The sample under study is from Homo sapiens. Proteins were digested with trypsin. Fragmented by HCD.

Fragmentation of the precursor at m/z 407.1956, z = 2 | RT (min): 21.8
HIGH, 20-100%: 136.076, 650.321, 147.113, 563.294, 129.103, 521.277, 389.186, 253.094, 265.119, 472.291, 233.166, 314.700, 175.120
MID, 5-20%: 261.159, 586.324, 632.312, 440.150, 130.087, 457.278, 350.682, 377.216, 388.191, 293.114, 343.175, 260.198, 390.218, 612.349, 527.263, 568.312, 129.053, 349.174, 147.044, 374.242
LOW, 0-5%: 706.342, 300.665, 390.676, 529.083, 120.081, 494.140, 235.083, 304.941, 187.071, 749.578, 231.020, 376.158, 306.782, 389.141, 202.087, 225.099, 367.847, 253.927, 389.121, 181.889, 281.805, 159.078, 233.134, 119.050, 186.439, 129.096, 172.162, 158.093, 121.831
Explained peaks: y1 +K at 147.113; y2 +N at 261.159; y3 +I at 374.242; y4 +M(ox) at 521.277; y5 +E at 650.321; b2 +YE at 293.114; b3 +M(ox) at 440.150; y1-H2O at 129.103; y1-NH3 at 130.087; y4-CH4SO at 457.278; y5-CH4SO at 586.324; y5-H2O at 632.312; a2 at 265.119; immonium Y at 136.076
Call: YEM(ox)INK
Probability: 0.99
Elemental formula: C35H56N8O12S; Error: +3.4 ppm; Explained intensity: 52%; Backbone bonds with an ion: 5 of 5; Protein's organism: Homo sapiens; Order taken from the database: none